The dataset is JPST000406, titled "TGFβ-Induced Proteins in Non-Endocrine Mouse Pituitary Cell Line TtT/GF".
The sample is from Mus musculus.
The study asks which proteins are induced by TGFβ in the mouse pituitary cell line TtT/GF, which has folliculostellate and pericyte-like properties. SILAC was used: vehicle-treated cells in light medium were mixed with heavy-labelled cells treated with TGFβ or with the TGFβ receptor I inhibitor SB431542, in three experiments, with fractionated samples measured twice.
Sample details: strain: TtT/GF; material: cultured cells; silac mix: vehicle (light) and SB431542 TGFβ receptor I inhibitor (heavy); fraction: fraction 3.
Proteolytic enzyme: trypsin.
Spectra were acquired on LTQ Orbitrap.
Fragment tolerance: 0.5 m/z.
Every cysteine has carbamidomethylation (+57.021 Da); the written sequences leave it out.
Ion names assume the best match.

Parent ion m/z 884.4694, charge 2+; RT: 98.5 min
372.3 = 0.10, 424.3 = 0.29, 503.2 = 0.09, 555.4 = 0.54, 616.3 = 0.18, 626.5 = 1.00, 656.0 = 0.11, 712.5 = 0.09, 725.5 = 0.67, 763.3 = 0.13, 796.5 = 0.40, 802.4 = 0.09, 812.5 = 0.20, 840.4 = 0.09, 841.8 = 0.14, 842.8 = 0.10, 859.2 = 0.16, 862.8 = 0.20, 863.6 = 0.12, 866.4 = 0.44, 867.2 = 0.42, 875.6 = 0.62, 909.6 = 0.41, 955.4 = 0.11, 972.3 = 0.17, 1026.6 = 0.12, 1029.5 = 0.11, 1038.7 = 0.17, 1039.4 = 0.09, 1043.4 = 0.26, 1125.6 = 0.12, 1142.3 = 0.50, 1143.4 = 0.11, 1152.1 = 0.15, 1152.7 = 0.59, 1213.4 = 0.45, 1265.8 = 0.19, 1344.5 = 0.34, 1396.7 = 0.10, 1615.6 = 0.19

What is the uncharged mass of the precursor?
Take the m/z, subtract 1.00728, multiply what remains by 2, and you get 1766.924 Da.

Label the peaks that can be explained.
y(4) at 424.3, y(5) +M at 555.4, y(6) +A at 626.5, y(7) +V at 725.5, y(8) +A at 796.5, y(9) +L at 909.6, y(10) +E at 1038.7, y(11) +N at 1152.7, y(12) +I at 1265.8, y(13) +M at 1396.7, y(14)++ +E at 763.3, b(3) +LEE at 372.3, b(4) +M at 503.2, b(5) +I at 616.3, b(7) +NE at 859.2, b(8) +L at 972.3, b(9) +A at 1043.4, b(10) +V at 1142.3, b(11) +A at 1213.4, b(12) +M at 1344.5, b(15) +TAV at 1615.6, b(6)-H2O at 712.5, b(8)-NH3 at 955.4, b(9)-NH3 at 1026.6, b(10)-NH3 at 1125.6, parent-H2O++ at 875.6, b(10) isotope at 1143.4

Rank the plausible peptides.
LEEMINELAVAMTAVK(+6)
Confidence: confident

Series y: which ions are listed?
y4, y5, y6, y7, y8, y9, y10, y11, y12, y13 and y14.

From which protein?
Transmembrane emp24 domain-containing protein 2 (Tmed2, Q9R0Q3), residues 130 to 145.

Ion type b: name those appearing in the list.
b3, b4, b5, b7, b8, b9, b10, b11, b12 and b15.